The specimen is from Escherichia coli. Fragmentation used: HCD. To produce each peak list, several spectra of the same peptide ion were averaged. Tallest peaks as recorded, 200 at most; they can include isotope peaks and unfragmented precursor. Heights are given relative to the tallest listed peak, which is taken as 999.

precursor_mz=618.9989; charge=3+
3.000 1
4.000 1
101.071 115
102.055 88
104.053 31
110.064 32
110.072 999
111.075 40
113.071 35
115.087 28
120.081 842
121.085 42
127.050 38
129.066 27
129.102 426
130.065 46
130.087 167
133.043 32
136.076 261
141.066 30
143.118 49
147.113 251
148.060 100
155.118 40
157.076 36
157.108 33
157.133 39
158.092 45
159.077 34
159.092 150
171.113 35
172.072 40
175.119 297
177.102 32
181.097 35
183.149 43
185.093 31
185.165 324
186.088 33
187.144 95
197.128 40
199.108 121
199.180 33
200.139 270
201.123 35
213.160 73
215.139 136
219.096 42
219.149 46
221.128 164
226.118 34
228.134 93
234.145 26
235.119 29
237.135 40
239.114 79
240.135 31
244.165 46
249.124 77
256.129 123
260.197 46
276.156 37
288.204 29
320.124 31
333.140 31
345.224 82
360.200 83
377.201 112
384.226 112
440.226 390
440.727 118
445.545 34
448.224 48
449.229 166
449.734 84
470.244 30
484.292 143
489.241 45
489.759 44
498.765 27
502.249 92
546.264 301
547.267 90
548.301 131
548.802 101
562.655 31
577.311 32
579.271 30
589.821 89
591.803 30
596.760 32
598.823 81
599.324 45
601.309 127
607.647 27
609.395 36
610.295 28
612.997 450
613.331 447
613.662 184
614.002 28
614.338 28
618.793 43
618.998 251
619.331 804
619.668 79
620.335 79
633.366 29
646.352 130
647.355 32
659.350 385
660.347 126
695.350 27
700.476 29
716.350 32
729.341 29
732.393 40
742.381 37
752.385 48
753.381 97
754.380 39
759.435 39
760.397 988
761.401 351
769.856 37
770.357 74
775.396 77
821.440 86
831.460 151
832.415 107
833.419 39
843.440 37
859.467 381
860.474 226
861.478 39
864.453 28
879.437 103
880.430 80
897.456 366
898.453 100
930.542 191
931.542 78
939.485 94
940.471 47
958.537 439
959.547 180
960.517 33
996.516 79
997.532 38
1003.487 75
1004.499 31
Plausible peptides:
* RVLDEFVVHTLGENAR (confidence 0.99)
Theoretical neutral mass: 1853.9748 Da
Matched intensity: 62%
Source protein: Pyrimidine/purine nucleotide 5'-monophosphate nucleosidase (ppnN, P0ADR8)
Protein positions: 297-312
Order not shown by the fragments: R1-D4, E5-F6, N14-A15
Assignments:
175.119 y(1)
360.200 y(3)
489.241 y(4)
546.264 y(5)
659.350 y(6)
897.456 y(8)
449.229 y(8)++
996.516 y(9)
498.765 y(9)++
484.292 b(4)
760.397 b(6)
859.467 b(7)
958.537 b(8)
548.301 b(9)++
598.823 b(10)++
157.108 y(1)-H2O
158.092 y(1)-NH3
879.437 y(8)-H2O
880.430 y(8)-NH3
440.226 y(8)-H2O++
489.759 y(9)-H2O++
120.081 b(2)-NH3++
742.381 b(6)-H2O
589.821 b(10)-H2O++
646.352 b(11)-H2O++
832.415 b(15)-NH3++
732.393 a(6)
930.542 a(8)
612.997 precursor-H2O+++
618.998 precursor+++
143.118 internal LG-CO
171.113 internal LG
185.165 internal VL-CO
186.088 internal NA
187.144 internal TL-CO
197.128 internal TL-H2O
213.160 internal VL
215.139 internal TL
237.135 internal VH
239.114 internal HT
102.055 E immonium
110.072 H immonium
111.075 H immonium isotope
440.727 y(8)-H2O++ isotope
449.734 y(8)++ isotope
547.267 y(5) isotope
548.802 b(9)++ isotope
599.324 b(10)++ isotope
613.331 precursor-H2O+++ isotope
613.662 precursor-H2O+++ 2nd isotope
614.002 precursor-H2O+++ 3rd isotope
660.347 y(6) isotope
761.401 b(6) isotope
860.474 b(7) isotope
861.478 b(7) 2nd isotope
898.453 y(8) isotope
931.542 a(8) isotope
959.547 b(8) isotope
997.532 y(9) isotope